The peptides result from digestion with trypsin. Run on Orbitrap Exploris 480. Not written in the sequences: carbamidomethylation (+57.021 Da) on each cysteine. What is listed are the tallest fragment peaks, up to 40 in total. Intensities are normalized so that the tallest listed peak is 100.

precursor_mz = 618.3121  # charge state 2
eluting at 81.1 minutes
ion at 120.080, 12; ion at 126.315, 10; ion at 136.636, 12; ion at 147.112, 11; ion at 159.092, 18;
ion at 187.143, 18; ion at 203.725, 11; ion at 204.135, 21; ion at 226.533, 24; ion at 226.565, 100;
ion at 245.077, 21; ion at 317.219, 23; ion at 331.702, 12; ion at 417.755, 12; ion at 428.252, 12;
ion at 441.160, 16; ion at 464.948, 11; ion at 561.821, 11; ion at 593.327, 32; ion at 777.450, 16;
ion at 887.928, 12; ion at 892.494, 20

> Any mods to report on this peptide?
No reportable modification.

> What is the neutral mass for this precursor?
1234.610 Da, i.e. (m/z − 1.00728) × 2.

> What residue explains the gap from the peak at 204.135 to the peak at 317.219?
The spacing comes out at 113.084. That corresponds to leucine or isoleucine (L/I), residue mass 113.084.

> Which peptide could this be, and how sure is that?
EDVDAIFELGK (very strong, 99%)

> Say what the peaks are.
593.327: y5, 317.219: y3, 204.135: y2, 245.077: b2, 777.450: y7, 441.160: b4-H2O, 428.252: y4-H2O, 120.080: immonium F, 147.112: y1